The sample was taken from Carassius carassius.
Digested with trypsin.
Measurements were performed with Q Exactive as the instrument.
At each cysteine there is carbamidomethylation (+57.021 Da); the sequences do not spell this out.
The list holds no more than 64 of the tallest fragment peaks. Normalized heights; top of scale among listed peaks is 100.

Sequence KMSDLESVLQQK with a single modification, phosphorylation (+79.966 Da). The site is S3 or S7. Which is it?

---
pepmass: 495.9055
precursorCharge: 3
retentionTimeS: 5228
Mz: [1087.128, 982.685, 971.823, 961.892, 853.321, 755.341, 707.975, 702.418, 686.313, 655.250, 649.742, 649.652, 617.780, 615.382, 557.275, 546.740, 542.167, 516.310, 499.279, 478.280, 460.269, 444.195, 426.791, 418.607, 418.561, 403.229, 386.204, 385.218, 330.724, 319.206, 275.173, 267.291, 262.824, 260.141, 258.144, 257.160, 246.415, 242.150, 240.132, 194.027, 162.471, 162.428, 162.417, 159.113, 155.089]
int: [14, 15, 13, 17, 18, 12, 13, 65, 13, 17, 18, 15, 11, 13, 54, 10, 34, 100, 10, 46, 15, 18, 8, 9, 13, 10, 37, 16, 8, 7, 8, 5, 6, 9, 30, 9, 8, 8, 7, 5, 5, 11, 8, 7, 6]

The modification lies on S3, hence KMS(ph)DLESVLQQK. A modification at S3 accounts for b4 at 542.167, b5 at 655.250 and y6 at 702.418, whereas one at S7 does not.

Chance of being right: 99%
Peak identities: 275.173 -> y2 +QK, 403.229 -> y3 +Q, 516.310 -> y4 +L, 615.382 -> y5 +V, 702.418 -> y6 +S, 260.141 -> b2 +KM, 542.167 -> b4 +S(ph)D, 655.250 -> b5 +L, 257.160 -> y2-H2O, 258.144 -> y2-NH3, 385.218 -> y3-H2O, 386.204 -> y3-NH3, 499.279 -> y4-NH3, 444.195 -> b4-H3PO4, 557.275 -> b5-H3PO4, 686.313 -> b6-H3PO4, 853.321 -> b7-H2O, 242.150 -> internal LQ